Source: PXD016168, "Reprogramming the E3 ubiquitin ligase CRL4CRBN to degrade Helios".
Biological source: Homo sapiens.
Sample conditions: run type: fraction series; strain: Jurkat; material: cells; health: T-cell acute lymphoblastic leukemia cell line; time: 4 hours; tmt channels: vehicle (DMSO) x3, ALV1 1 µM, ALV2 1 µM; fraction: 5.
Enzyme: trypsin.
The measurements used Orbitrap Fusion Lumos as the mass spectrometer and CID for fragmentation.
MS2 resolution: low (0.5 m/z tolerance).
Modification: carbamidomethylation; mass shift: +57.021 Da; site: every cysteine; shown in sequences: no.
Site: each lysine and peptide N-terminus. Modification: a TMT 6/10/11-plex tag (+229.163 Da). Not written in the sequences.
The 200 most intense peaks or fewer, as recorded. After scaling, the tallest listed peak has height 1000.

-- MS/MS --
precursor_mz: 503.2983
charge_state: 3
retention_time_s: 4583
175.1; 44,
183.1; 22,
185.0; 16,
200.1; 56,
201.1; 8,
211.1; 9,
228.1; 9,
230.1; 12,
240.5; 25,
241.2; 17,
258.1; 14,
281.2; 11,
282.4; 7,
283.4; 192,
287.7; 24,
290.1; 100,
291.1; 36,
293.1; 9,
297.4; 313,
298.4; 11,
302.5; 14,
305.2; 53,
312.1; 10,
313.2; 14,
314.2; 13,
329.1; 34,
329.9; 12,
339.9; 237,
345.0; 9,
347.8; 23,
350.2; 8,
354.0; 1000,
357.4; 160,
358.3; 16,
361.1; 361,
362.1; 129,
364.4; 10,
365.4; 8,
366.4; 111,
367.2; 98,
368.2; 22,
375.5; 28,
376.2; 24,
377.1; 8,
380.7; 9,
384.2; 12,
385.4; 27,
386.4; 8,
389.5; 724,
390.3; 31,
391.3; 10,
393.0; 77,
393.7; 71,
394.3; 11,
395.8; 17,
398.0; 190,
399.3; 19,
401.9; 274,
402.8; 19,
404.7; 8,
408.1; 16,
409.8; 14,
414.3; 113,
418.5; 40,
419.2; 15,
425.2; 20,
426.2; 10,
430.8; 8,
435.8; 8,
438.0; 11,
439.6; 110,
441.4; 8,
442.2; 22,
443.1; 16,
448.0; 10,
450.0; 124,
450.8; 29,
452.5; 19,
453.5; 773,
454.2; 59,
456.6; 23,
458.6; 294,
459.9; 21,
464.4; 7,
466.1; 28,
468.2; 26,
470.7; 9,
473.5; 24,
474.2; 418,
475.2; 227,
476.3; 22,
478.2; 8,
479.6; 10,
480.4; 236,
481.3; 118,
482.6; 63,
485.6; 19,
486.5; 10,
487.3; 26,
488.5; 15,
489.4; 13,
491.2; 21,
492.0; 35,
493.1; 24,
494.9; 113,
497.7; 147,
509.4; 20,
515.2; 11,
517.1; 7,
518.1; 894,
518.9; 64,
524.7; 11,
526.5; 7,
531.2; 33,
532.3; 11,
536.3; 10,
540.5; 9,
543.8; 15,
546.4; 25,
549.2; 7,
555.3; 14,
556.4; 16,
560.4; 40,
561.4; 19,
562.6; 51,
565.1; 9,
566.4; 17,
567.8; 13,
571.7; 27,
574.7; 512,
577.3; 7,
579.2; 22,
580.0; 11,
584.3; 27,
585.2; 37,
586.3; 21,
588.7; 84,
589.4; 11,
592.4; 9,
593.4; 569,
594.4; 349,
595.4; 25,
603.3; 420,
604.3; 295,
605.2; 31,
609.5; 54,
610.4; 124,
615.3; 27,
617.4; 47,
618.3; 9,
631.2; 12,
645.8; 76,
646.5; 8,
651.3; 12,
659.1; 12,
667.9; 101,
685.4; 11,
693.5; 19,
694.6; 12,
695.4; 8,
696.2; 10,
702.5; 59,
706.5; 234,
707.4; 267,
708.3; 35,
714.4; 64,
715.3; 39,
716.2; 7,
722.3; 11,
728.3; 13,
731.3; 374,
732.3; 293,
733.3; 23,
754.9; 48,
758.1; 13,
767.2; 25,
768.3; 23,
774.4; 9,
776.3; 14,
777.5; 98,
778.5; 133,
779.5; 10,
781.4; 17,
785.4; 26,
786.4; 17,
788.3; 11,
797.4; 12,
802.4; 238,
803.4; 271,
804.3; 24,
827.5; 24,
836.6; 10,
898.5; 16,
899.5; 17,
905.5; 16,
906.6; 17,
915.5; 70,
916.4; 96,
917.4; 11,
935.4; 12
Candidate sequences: {"HLLIAQELADR": 0.99}
Modified residues: only the fixed ones | Formula: C64[13C]4H115N18[15N]O19 | Matched intensity: 54% | Cleavages seen: 9 of 10 | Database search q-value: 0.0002 | Protein match: G-protein-signaling modulator 1 (GPSM1, Q86YR5) | Observed mass: 1506.873 Da
Ions assigned: 354.0 b4++, 518.1 b7++, 453.5 b6++, 389.5 b5++, 593.4 b3+, 574.7 b8++, 603.3 y5+, 474.2 y4+, 731.3 y6+, 361.1 y3+, 297.4 b3++, 458.6 y8++, 401.9 y7++, 802.4 y7+, 480.4 b2+, 706.5 b4+, 610.4 b9++, 366.4 y6++, 667.9 b10++, 290.1 y2+, 777.5 b5+, 915.5 y8+, 175.1 y1+